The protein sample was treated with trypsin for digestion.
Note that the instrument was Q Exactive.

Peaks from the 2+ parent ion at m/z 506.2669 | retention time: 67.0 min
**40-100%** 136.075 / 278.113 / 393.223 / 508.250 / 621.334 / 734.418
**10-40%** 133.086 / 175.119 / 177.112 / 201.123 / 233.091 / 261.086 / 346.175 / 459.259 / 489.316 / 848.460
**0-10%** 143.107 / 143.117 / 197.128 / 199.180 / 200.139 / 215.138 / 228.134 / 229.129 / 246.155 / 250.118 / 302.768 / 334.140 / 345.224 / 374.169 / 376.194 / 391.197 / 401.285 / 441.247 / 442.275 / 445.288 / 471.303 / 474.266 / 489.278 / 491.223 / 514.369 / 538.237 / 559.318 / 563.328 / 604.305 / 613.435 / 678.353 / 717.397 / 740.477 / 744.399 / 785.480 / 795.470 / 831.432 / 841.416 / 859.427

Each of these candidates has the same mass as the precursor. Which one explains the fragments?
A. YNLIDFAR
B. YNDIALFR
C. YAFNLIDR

Choose A, YNLIDFAR. The b and y ion matches total 9 for A, 4 for B and 2 for C.

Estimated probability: 99%
Annotated peaks: [(175.119, "y1"), (246.155, "y2"), (393.223, "y3"), (508.250, "y4"), (621.334, "y5"), (734.418, "y6"), (848.460, "y7"), (278.113, "b2"), (391.197, "b3"), (229.129, "y2-NH3"), (376.194, "y3-NH3"), (491.223, "y4-NH3"), (604.305, "y5-NH3"), (717.397, "y6-NH3"), (831.432, "y7-NH3"), (261.086, "b2-NH3"), (374.169, "b3-NH3"), (250.118, "a2"), (200.139, "int. NL-CO"), (228.134, "int. NL"), (334.140, "int. DFA"), (136.075, "Imm-Y")]